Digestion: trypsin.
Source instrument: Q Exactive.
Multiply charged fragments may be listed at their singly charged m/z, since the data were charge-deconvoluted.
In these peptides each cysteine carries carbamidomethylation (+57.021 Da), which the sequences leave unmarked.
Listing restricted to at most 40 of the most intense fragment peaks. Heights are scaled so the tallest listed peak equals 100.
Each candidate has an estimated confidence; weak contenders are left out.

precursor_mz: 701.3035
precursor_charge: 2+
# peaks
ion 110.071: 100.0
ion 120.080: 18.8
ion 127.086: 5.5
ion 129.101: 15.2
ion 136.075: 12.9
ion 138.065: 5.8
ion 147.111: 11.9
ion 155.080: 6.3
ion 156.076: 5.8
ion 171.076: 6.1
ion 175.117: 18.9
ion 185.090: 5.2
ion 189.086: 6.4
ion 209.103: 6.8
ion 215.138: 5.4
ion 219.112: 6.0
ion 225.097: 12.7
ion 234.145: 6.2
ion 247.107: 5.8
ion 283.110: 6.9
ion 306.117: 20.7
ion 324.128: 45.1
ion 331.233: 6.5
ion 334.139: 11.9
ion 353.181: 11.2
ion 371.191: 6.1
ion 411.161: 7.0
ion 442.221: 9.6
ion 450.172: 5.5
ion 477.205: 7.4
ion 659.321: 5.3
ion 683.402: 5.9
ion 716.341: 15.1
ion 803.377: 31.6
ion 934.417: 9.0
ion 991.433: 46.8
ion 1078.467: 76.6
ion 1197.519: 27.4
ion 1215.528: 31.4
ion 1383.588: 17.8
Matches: {"DAHSGMSGPNAAMR": "99%"}
Formula: C54H88N20O20S2 | Calculated mass: 1400.5925 Da | Error: -0.1 ppm | Share of listed intensity explained: 71% | Observed mass: 1400.592 Da
Annotation:
175.117 → y(1)+ +R
659.321 → y(6)+
716.341 → y(7)+ +G
803.377 → y(8)+ +S
934.417 → y(9)+ +M
991.433 → y(10)+ +G
1078.467 → y(11)+ +S
1215.528 → y(12)+ +H
324.128 → b(3)+ +DAH
411.161 → b(4)+ +S
1197.519 → y(12)-H2O+
306.117 → b(3)-H2O+
450.172 → b(5)-H2O+
127.086 → int. GP-CO
155.080 → int. GP
209.103 → int. AH
225.097 → int. HS
110.071 → H immonium